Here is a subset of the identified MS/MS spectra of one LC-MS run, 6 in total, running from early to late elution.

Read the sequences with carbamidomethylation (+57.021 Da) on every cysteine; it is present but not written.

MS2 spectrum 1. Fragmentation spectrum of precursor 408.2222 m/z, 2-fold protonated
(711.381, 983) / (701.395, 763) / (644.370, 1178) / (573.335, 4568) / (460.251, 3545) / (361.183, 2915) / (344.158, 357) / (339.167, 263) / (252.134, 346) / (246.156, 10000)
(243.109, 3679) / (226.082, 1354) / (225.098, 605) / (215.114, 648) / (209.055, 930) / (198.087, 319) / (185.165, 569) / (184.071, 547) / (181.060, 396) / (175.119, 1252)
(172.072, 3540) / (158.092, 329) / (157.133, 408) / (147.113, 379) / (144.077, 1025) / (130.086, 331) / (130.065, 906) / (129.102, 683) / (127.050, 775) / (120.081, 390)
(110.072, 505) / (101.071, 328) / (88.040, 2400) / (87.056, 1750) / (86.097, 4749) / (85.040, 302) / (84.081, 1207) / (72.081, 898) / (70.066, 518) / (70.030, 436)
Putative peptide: NGALVDAR (0.99)
Modified residues: none; Calculated mass: 814.4297 Da; Mass error: +0.2 ppm; Protein: Ankyrin-2 (Ank2, Q8C8R3); Residues: 486-493; Order not fixed by the main ion series: none
Assignments:
immonium V: 72.08
immonium L/I: 86.10
a1: 87.06
immonium D: 88.04
a2: 144.08
y1-NH3: 158.09
b2: 172.07
y1: 175.12
a3: 215.11
b3-H2O: 225.10
b3-NH3: 226.08
b3: 243.11
y2: 246.16
b4-NH3: 339.17
y3-NH3: 344.16
y3: 361.18
y4: 460.25
y5: 573.34
y6: 644.37
y7: 701.40

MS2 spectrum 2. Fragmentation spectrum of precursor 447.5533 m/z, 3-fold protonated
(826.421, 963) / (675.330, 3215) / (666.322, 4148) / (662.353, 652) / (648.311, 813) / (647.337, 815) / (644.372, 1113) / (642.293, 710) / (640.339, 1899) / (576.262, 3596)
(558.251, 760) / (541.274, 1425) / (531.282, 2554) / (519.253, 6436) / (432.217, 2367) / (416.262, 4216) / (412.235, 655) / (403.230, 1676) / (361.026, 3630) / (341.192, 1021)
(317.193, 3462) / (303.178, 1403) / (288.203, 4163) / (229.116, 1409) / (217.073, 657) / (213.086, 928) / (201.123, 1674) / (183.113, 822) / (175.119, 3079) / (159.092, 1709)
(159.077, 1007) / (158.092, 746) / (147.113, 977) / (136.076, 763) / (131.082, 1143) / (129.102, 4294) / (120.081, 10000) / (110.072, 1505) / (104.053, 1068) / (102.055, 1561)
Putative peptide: KGSSSEVFSDAAR (0.99)
Modified residues: none; Calculated mass: 1339.6368 Da; Mass error: +0.9 ppm; Protein: Rho GTPase-activating protein 21 (Arhgap21, Q6DFV3); Residues: 916-928; Order not fixed by the main ion series: K1-E6
Assignments:
immonium E: 102.06
immonium F: 120.08
y1-NH3: 158.09
y1: 175.12
int EV-CO: 201.12
int EV: 229.12
y3: 317.19
y4: 432.22
y5: 519.25
b6-H2O: 558.25
b6: 576.26
a7: 647.34
y6-H2O: 648.31
y6: 666.32
b7: 675.33

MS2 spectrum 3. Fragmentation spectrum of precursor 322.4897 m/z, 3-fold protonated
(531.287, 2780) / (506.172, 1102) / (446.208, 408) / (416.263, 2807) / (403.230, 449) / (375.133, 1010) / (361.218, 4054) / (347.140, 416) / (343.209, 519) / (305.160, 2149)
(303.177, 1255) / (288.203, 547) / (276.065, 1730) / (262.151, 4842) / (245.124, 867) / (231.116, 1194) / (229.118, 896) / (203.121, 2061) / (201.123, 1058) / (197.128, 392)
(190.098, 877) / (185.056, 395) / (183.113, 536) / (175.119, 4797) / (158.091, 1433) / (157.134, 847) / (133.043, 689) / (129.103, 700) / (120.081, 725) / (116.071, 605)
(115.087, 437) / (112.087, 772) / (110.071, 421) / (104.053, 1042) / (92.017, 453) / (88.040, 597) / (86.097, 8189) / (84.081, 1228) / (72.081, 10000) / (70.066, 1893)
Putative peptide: MVCDVVSR (0.98)
Modified residues: only the fixed ones; Calculated mass: 964.4470 Da; Mass error: +0.3 ppm; Protein: Guanine nucleotide-binding protein G(o) subunit alpha (Gnao1, P18872); Residues: 106-113; Order not fixed by the main ion series: M1-V2, C3-D4
Assignments:
immonium V: 72.08
immonium D: 88.04
immonium M: 104.05
immonium R-NH3: 112.09
immonium C(cam): 133.04
y1-NH3: 158.09
y1: 175.12
a2: 203.12
b2: 231.12
y2-NH3: 245.12
y2: 262.15
int CD: 276.07
y3-H2O: 343.21
y3: 361.22
int VCD: 375.13
b4: 506.17

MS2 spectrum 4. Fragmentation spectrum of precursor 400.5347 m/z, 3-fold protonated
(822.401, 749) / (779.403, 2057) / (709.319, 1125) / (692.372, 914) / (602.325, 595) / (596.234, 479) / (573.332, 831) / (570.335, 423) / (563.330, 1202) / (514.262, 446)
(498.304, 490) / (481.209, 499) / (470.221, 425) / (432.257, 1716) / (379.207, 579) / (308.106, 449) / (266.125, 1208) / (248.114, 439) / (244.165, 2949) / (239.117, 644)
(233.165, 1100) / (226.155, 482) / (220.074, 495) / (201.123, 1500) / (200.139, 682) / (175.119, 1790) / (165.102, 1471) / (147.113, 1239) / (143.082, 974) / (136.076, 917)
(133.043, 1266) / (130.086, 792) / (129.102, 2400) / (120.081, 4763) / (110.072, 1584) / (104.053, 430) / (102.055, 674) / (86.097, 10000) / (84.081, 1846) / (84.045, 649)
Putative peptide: LFKCKECSK (0.90)
Modified residues: only the fixed ones; Calculated mass: 1198.5839 Da; Mass error: -1.3 ppm; Order not fixed by the main ion series: L1-F2, K3-S8
Assignments:
immonium E-H2O: 84.05
immonium K-NH3: 84.08
immonium L/I: 86.10
immonium E: 102.06
immonium F: 120.08
y1-H2O: 129.10
y1-NH3: 130.09
immonium C(cam): 133.04
y1: 147.11
a2: 233.17
y7^2+: 470.22

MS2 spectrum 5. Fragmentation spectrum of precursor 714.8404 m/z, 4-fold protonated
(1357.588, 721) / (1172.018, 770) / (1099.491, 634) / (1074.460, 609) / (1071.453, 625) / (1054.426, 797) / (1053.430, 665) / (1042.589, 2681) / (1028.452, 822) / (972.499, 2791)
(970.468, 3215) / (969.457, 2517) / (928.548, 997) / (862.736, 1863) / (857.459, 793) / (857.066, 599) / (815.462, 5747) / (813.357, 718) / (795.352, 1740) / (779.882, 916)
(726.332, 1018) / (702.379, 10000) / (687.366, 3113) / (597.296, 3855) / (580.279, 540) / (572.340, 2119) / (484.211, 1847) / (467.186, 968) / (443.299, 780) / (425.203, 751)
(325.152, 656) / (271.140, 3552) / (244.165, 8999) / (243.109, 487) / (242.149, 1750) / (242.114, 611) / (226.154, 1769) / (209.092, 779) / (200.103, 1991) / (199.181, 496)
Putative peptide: AAQPPTETAESSQAEEEKDAVDEAKPK (0.90)
Modified residues: none; Calculated mass: 2855.3309 Da; Mass error: +0.6 ppm; Protein: Neuromodulin (Gap43, P06837); Residues: 182-208; Order not fixed by the main ion series: A1-Q3, P4-Q13, A14-K18, D19-V21, A24-K25, P26-K27
Assignments:
y2-H2O: 226.15
y2: 244.17
b3: 271.14
int PPTE: 425.20
y4: 443.30
y5: 572.34
y6: 687.37
y14^2+: 779.88
y24^3+: 862.74
y9: 972.50

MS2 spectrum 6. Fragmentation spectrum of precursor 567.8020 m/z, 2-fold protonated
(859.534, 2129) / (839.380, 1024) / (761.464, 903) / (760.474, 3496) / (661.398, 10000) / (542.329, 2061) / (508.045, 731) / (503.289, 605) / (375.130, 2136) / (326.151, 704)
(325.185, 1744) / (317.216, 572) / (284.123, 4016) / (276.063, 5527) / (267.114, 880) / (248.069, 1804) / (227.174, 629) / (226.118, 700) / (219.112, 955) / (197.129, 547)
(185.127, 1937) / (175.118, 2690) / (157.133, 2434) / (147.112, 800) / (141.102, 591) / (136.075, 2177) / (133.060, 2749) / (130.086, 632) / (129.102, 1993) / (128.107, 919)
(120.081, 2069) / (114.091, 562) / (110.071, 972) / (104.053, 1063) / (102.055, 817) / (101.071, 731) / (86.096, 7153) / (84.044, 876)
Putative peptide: DCVVPYLLR (0.98)
Modified residues: only the fixed ones; Calculated mass: 1133.5903 Da; Mass error: -0.8 ppm; Protein: Phosphatidylinositol 4-kinase alpha (Pi4ka, E9Q3L2); Residues: 97-105; Order not fixed by the main ion series: D1-C2, P5-L8
Assignments:
immonium L/I: 86.10
immonium Y: 136.08
y1: 175.12
int VP: 197.13
int LL: 227.17
a2: 248.07
b2: 276.06
b3: 375.13
y5: 661.40
y7: 859.53

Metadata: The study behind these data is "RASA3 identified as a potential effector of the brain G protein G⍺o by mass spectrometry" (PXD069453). Organism: Mus musculus. Sample details: material: whole brain lysate immunoprecipitate; treatment: anti-Gαo IP, GTPγS; dose: 100 µM nucleotide; extract: gel plug in-gel tryptic digest. Protein cleavage by trypsin. Measurements were performed with Q Exactive Plus as the instrument.